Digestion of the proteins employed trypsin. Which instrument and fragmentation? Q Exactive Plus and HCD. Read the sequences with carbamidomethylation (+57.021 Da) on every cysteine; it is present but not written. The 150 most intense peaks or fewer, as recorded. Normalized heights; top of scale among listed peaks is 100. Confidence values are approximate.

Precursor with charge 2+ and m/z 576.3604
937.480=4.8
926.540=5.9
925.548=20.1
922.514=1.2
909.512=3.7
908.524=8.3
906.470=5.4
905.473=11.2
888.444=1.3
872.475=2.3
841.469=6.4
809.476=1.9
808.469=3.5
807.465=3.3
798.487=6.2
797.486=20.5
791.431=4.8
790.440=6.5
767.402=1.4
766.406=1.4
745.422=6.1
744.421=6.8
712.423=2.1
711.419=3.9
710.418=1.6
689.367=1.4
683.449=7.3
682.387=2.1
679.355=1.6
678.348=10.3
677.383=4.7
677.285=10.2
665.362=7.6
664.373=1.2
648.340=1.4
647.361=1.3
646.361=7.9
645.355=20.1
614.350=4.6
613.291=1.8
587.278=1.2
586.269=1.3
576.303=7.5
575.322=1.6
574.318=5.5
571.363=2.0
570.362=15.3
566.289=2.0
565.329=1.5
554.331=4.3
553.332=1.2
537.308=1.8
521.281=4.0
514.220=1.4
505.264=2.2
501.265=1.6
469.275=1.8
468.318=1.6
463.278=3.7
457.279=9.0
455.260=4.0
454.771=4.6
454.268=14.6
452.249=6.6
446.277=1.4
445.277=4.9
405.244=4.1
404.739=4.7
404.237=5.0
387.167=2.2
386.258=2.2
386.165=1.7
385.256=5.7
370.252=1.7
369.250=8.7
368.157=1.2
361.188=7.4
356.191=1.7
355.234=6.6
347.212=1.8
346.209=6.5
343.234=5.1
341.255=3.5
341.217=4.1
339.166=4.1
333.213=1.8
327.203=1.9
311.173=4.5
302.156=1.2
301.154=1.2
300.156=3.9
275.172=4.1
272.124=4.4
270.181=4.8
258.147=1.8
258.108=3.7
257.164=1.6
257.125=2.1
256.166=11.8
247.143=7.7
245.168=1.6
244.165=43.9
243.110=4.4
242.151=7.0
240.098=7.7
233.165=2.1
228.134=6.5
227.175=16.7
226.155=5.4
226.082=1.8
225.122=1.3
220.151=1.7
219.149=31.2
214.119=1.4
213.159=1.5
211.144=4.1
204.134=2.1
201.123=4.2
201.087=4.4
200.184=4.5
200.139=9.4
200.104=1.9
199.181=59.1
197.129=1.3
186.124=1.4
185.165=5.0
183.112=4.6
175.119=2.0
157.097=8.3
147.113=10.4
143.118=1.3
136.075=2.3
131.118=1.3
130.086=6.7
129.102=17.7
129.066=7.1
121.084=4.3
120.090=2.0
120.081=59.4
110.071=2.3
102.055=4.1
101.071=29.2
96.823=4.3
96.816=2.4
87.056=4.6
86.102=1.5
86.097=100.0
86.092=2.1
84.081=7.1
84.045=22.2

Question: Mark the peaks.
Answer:
84.045 → Q-NH3 immonium
84.081 → K-NH3 immonium
86.097 → L/I immonium
87.056 → N immonium
101.071 → Q immonium
129.102 → y1-H2O+
130.086 → y1-NH3+
147.113 → y1+
199.181 → a2+
200.184 → a2+ M+1
226.155 → y2-H2O+
227.175 → b2+
244.165 → y2+
245.168 → y2+ M+1
311.173 → internal NVP
327.203 → internal LNV
341.217 → internal NLL
343.234 → y3+
355.234 → b3+
356.191 → internal LQN
452.249 → b4-NH3+
455.260 → internal NLLN
457.279 → y4+
463.278 → y8++
469.275 → b4+
553.332 → y5-NH3+
565.329 → b5-NH3+
570.362 → y5+
571.363 → y5+ M+1
683.449 → y6+
797.486 → y7+
798.487 → y7+ M+1
908.524 → y8-NH3+
925.548 → y8+

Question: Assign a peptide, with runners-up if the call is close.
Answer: LLQNLLNVPK
Match probability: 99%
Lower-ranked matches: none found
Another precursor seems to contribute: FVNILM[Oxidation]VDGK (2+, m/z 576.31): y2+ 204.134, b2+ 247.143, b3+ 361.188, y6+ 678.348, y7+ 791.431, y8+ 905.473